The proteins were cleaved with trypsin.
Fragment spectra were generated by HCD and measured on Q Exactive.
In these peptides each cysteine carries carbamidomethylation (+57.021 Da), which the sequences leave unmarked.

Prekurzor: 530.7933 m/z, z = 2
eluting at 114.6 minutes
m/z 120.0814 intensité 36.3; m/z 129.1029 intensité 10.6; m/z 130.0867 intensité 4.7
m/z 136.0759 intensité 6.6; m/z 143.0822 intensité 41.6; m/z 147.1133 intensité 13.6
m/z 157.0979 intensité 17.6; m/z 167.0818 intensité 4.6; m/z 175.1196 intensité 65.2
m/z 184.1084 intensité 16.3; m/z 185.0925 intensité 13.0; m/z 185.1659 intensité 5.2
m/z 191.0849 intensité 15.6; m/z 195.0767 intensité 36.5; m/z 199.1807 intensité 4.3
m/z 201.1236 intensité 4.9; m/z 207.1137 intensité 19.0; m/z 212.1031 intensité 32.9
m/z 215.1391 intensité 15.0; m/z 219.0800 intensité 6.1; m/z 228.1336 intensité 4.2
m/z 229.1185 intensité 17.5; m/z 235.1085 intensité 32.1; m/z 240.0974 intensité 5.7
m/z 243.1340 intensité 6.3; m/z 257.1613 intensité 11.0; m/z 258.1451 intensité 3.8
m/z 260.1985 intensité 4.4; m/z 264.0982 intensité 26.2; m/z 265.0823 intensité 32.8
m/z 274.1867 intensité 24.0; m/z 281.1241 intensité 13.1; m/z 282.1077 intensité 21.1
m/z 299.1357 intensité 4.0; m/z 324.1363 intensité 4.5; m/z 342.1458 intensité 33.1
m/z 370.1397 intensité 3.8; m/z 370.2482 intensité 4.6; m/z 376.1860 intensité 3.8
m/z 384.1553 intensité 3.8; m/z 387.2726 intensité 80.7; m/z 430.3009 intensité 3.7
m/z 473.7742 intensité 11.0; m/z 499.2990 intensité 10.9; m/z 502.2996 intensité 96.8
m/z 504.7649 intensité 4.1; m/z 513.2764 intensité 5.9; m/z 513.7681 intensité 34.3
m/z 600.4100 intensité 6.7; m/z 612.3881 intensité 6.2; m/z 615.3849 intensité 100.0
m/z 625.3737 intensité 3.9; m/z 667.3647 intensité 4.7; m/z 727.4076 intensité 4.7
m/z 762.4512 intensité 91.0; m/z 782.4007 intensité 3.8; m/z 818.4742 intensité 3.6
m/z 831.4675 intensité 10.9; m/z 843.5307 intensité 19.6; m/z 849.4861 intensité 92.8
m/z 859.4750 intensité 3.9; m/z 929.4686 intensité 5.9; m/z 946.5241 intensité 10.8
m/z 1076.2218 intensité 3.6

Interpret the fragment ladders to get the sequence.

The precursor appears at m/z 530.7933 with charge 2+; its neutral mass is 1059.572 Da.

y series (read from the C-terminus; start 19.018, water plus a proton):
y1 175.1196: +156.1018 = R
y2 274.1867: +99.0671 = V
y3 387.2726: +113.0859 = L/I
y4 502.2996: +115.0270 = D
y5 615.3849: +113.0853 = L/I
y6 762.4512: +147.0663 = F
y7 849.4861: +87.0349 = S
Mass difference, last y ion to MH+: 211.09 = a gap that fits N + P (order open)

b series, read from the N-terminus, starting from a proton (1.007):
b2 212.1031: +211.0958 = a gap that fits N + P (order open)
b3 299.1357: +87.0326 = S

These steps get as far as [211.0958 Da]SFLDLVR, leaving the gaps open. Each L may be isoleucine.

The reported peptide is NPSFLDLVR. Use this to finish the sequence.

The gap of 211.0958 is NP, calculated 211.096.
The whole peptide comes to 1059.571 Da, against 1059.572 measured.

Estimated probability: 99%
Peak identities: 175.1196 -> y1, 274.1867 -> y2, 387.2726 -> y3, 502.2996 -> y4, 615.3849 -> y5, 762.4512 -> y6, 849.4861 -> y7, 473.7742 -> y8^2, 212.1031 -> b2, 299.1357 -> b3, 257.1613 -> y2-NH3, 370.2482 -> y3-NH3, 831.4675 -> y7-H2O, 195.0767 -> b2-NH3, 281.1241 -> b3-H2O, 282.1077 -> b3-NH3, 184.1084 -> a2, 157.0979 -> internal PS-CO, 167.0818 -> internal PS-H2O, 185.0925 -> internal PS, 201.1236 -> internal LD-CO, 207.1137 -> internal SF-CO, 229.1185 -> internal LD, 235.1085 -> internal SF, 376.1860 -> internal FLD, 120.0814 -> immonium F